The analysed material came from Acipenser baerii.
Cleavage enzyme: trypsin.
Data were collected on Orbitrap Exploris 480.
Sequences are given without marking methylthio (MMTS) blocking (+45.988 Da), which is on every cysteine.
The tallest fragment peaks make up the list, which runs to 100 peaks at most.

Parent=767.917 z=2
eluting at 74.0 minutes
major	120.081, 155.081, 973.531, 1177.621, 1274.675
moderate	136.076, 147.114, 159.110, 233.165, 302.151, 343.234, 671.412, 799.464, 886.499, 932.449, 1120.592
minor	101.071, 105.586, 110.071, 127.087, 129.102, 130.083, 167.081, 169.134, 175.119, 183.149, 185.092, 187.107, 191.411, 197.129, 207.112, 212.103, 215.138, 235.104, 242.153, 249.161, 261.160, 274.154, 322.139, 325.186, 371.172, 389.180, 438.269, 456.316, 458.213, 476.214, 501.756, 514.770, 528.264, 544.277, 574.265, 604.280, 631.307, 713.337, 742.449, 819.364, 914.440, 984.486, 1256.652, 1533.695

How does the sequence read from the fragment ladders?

Precursor: m/z 767.917; charge: 2+; neutral mass: 1533.819 Da.

y ions: C-terminus first, starting mass water plus a proton (19.018):
y1 147.114: +128.096 = K
y3 343.234: +196.120 = a gap, perhaps P + V
y4 456.316: +113.082 = L/I
y6 671.412: +215.096 = a gap, perhaps N + T, or Q + S
y7 742.449: +71.037 = A
y8 799.464: +57.015 = G
y9 886.499: +87.035 = S
y10 973.531: +87.032 = S
y11 1120.592: +147.061 = F
y12 1177.621: +57.029 = G
y13 1274.675: +97.054 = P
What remains between the final y ion and the whole peptide (MH+)? 260.15 = a gap, perhaps F + L/I

These steps get as far as [260.15 Da]PGFSSGA[215.096 Da]L[196.120 Da]K, leaving the gaps open. Mass does not tell L from I, so L stands for either.

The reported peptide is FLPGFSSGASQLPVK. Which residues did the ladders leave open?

260.15: FL, 260.152 by calculation
215.096: SQ, 215.091 by calculation
196.120: PV, 196.121 by calculation
Total: 1533.819 Da calculated, 1533.819 Da from the precursor.

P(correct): 0.99
What each peak is:
| m/z | ion |
|---|---|
| 147.11 | y1+ |
| 343.23 | y3+ |
| 456.32 | y4+ |
| 671.41 | y6+ |
| 742.45 | y7+ |
| 799.46 | y8+ |
| 886.50 | y9+ |
| 973.53 | y10+ |
| 1120.59 | y11+ |
| 1177.62 | y12+ |
| 1274.68 | y13+ |
| 261.16 | b2+ |
| 129.10 | y1-H2O+ |
| 1256.65 | y13-H2O+ |
| 233.17 | a2+ |
| 127.09 | internal-PG-CO |
| 155.08 | internal-PG |
| 169.13 | internal-PV-CO |
| 197.13 | internal-PV |
| 302.15 | internal-PGF |
| 322.14 | internal-FSS |
| 389.18 | internal-PGFS |
| 438.27 | internal-QLPV |
| 476.21 | internal-PGFSS |
| 101.07 | immonium Q |
| 120.08 | immonium F |